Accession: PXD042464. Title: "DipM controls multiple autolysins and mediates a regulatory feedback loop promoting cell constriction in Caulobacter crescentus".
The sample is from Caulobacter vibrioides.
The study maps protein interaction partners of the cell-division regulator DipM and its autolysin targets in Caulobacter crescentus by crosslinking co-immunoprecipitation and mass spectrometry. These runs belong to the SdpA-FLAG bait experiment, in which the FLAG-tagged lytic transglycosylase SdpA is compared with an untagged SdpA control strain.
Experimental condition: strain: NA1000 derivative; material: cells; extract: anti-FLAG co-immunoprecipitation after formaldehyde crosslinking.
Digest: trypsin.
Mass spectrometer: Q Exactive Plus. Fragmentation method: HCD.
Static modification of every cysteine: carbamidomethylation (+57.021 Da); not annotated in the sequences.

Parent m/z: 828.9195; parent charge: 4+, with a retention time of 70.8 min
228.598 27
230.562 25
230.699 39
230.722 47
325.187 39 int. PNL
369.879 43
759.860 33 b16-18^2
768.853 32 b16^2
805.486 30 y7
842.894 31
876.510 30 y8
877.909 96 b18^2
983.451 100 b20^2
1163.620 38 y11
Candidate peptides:
  ALKDAGHNTNVGDEGGFAPNLASAEAALDFIVK - 0.60
Precursor neutral mass: 3311.649 Da